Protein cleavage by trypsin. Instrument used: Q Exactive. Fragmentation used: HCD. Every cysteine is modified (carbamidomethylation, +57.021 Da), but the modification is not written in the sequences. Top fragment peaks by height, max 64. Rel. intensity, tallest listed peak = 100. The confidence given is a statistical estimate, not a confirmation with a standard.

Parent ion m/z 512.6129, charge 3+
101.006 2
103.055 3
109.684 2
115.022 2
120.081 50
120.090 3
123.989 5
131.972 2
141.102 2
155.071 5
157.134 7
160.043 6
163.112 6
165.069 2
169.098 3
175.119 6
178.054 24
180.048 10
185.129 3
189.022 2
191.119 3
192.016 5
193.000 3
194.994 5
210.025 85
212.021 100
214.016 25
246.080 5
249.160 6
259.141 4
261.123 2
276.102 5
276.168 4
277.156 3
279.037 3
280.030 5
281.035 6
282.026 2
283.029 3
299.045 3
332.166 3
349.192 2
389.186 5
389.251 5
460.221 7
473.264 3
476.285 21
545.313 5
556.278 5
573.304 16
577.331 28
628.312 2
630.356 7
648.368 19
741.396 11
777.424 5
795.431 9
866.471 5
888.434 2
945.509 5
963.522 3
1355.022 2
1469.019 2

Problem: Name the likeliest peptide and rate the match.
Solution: ALM[+15.9949]QLPAFATSITR
Match probability: 99%

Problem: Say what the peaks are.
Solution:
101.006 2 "none"
103.055 3 "none"
109.684 2 "none"
115.022 2 "none"
120.081 50 "imm(F)"
120.090 3 "none"
123.989 5 "none"
131.972 2 "none"
141.102 2 "none"
155.071 5 "none"
157.134 7 "a2"
160.043 6 "none"
163.112 6 "none"
165.069 2 "none"
169.098 3 "none"
175.119 6 "y1"
178.054 24 "none"
180.048 10 "none"
185.129 3 "b2"
189.022 2 "none"
191.119 3 "none"
192.016 5 "none"
193.000 3 "none"
194.994 5 "none"
210.025 85 "none"
212.021 100 "none"
214.016 25 "none"
246.080 5 "none"
249.160 6 "none"
259.141 4 "y2-NH3"
261.123 2 "none"
276.102 5 "none"
276.168 4 "y2"
277.156 3 "none"
279.037 3 "none"
280.030 5 "none"
281.035 6 "none"
282.026 2 "none"
283.029 3 "none"
299.045 3 "none"
332.166 3 "b3"
349.192 2 "none"
389.186 5 "internal-LM[+15.9949]Q"
389.251 5 "y3"
460.221 7 "b4"
473.264 3 "y9-H2O++"
476.285 21 "y4"
545.313 5 "a5"
556.278 5 "b5-NH3"
573.304 16 "b5"
577.331 28 "y5"
628.312 2 "none"
630.356 7 "y6-H2O"
648.368 19 "y6"
741.396 11 "b7"
777.424 5 "y7-H2O"
795.431 9 "y7"
866.471 5 "y8"
888.434 2 "none"
945.509 5 "y9-H2O"
963.522 3 "y9"
1355.022 2 "none"
1469.019 2 "none"